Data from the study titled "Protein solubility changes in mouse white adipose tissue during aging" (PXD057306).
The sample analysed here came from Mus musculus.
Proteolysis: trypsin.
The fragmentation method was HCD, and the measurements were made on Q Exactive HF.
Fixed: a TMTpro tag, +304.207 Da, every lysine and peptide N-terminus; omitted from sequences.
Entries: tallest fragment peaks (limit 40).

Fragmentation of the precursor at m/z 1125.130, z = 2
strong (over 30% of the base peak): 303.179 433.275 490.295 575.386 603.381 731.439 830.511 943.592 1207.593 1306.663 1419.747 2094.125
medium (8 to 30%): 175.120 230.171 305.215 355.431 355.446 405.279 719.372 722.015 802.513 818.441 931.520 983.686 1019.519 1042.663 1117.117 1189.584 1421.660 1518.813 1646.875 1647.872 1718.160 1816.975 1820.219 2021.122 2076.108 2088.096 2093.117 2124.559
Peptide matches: {"QGIQVLVSTSNVSSLEGAR": "99%"}
Calculated monoisotopic mass: 2248.2348 Da
Matched intensity: 74%
Cleavages seen: 12 of 18
Protein's organism: Mus musculus
Measured neutral mass: 2248.245 Da
Peak assignments: 175.120 (y1), 303.179 (y3), 719.372 (y7), 818.441 (y8), 1019.519 (y10), 1207.593 (y12), 1306.663 (y13), 1419.747 (y14), 1518.813 (y15), 1646.875 (y16), 1816.975 (y18), 433.275 (b1), 490.295 (b2), 603.381 (b3), 731.439 (b4), 830.511 (b5), 943.592 (b6), 1042.663 (b7), 1189.584 (y12-H2O), 405.279 (a1), 575.386 (a3), 802.513 (a5), 305.215 (intact tag), 1647.872 (y16 M+1)